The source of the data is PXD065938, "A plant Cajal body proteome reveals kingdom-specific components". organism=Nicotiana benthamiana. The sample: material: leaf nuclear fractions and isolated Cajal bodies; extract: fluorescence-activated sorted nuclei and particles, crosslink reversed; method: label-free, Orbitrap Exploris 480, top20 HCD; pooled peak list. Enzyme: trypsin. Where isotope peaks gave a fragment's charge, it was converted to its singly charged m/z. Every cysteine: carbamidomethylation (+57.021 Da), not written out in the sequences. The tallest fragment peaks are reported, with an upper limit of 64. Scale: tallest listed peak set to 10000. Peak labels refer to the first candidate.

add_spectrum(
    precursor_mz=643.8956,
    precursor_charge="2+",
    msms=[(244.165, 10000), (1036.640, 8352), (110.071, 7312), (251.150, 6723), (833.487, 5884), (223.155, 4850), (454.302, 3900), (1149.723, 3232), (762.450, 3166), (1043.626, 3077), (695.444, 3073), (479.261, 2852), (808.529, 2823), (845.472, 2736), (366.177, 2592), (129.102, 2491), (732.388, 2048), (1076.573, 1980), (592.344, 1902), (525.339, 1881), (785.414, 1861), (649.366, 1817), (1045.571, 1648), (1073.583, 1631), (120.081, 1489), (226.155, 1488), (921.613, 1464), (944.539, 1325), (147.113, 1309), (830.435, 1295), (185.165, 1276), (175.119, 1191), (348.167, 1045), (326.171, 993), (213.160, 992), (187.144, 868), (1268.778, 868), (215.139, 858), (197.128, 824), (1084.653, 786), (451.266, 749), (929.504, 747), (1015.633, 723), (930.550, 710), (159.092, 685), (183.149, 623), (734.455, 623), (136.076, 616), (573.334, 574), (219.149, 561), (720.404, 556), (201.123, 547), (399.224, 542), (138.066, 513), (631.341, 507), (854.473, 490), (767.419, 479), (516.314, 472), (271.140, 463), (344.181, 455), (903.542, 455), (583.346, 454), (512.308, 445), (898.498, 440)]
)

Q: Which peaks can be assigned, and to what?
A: 110.071 (imm H); 129.102 (y1-H2O); 147.113 (y1); 223.155 (a2); 226.155 (y2-H2O); 244.165 (y2); 251.150 (b2); 348.167 (b3-H2O); 366.177 (b3); 399.224 (int. DIIG); 451.266 (a4); 454.302 (y4); 479.261 (b4); 525.339 (y5); 592.344 (b5); 649.366 (b6); 695.444 (y7); 734.455 (a7); 762.450 (b7); 808.529 (y8); 833.487 (b8); 921.613 (y9); 1015.633 (a10); 1036.640 (y10); 1043.626 (b10); 1149.723 (y11)

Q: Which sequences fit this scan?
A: HLDIIGIAPLPK
Reliability: very high, 99%

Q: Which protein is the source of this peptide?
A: Nuclear pore complex protein Nup205 (LOC104222422, A0A1U7VVX9, Nicotiana sylvestris), residues 646 to 657; the same sequence is also encoded elsewhere (other genes: 3).

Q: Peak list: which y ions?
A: y1, y2, y4, y5, y7, y8, y9, y10 and y11.

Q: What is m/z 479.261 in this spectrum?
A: m/z 479.261 = b4; the first 4 residues (HLDI), charge 1+.

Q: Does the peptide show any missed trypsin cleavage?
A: None.